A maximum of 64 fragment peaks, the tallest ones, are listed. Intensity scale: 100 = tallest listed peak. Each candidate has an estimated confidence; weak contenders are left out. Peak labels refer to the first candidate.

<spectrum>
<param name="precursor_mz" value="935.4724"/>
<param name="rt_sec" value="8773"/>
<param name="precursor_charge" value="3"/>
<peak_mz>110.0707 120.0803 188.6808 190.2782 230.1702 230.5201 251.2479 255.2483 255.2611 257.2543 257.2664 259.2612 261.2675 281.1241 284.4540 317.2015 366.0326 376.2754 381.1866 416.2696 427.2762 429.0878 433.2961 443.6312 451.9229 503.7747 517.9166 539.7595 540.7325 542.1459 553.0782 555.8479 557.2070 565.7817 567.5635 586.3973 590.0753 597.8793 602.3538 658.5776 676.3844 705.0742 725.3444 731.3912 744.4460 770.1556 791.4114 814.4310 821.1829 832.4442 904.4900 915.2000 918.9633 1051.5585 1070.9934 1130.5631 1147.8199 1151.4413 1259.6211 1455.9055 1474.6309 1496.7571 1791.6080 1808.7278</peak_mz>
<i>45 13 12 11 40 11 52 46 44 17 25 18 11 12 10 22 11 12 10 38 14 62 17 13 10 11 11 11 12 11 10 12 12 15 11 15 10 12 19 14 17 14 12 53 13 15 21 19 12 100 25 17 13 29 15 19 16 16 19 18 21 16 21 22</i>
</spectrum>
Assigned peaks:
- b5, 832.4442
- b4, 731.3912
- imm. H, 110.0707
- intact tag, 230.1702
- b2, 416.2696
- y7, 1051.5585
- y6, 904.4900
- b1, 317.2015
- y5, 791.4114
- b5-H2O, 814.4310
- b3, 602.3538
- b9-H2O, 1259.6211
- b8, 1130.5631
- y2, 433.2961
- y4, 676.3844
- imm. F, 120.0803
- y1, 376.2754
Sequence: (tmt)-SVWETPNSFNPQHFLDENGK(tmt), secure
Chemical formula: C121[13C]8H188N30[15N]2O38 | Error: -0.6 ppm | Intensity explained: 39% | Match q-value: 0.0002 | From protein: Cytochrome P450 2J2-like (A0A3Q2CA23) | Taxon: Cyprinodon variegatus | Measured neutral mass: 2803.395 Da | Stretches of unproven order: P6-S8, F9-H13, E17-N18

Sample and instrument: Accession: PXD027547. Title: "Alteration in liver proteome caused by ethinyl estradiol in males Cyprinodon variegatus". Source species: Cyprinodon variegatus. Conditions of this sample: run type: fraction series; material: liver; sex: male; TMT mix: 5 ethinyl estradiol 100 ng/L pools and 5 solvent control (DMSO) pools; time: 7 days exposure. Protease used: trypsin. The instrument in this experiment was LTQ Orbitrap Elite.